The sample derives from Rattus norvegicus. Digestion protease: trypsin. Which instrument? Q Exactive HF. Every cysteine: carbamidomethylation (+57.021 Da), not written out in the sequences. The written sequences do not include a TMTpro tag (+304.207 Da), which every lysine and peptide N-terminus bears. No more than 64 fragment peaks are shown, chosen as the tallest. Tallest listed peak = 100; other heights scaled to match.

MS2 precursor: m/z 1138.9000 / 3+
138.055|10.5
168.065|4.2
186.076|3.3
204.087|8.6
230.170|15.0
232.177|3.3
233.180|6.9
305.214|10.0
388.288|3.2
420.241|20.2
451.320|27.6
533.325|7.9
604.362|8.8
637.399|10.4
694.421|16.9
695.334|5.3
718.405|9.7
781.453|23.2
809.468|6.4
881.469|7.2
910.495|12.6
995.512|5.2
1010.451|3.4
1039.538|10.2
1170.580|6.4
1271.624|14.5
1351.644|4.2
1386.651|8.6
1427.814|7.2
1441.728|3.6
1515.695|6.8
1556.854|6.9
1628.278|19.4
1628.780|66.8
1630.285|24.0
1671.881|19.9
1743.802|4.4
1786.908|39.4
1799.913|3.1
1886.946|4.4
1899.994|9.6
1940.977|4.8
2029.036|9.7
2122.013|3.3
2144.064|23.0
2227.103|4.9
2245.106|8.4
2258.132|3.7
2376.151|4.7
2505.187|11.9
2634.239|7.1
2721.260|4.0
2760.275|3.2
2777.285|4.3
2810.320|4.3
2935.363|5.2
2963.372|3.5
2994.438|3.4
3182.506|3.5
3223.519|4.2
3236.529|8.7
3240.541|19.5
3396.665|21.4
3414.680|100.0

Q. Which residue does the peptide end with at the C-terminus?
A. K = lysine.

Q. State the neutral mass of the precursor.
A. 3413.678 Da, i.e. (m/z − 1.00728) × 3.

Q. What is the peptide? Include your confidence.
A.
* DIANYNKEDDIEDTMEESGWK (99%)

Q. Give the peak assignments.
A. [(305.214, "cleaved tag"), (420.241, "b1"), (451.320, "y1"), (533.325, "b2"), (604.362, "b3"), (637.399, "y2"), (694.421, "y3"), (718.405, "b4"), (781.453, "y4"), (881.469, "b5"), (910.495, "y5"), (995.512, "b6"), (1039.538, "y6"), (1170.580, "y7"), (1271.624, "y8"), (1386.651, "y9"), (1427.814, "b7"), (1515.695, "y10"), (1556.854, "b8"), (1628.780, "y11"), (1671.881, "b9"), (1743.802, "y12"), (1786.908, "b10"), (1899.994, "b11"), (2029.036, "b12"), (2144.064, "b13"), (2227.103, "b14-H2O"), (2245.106, "b14"), (2376.151, "b15"), (2505.187, "b16"), (2634.239, "b17"), (2721.260, "b18"), (2760.275, "b19-H2O"), (3414.680, "p")]

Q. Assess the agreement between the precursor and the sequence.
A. The expected m/z is 1138.8991, making the error +0.8 ppm.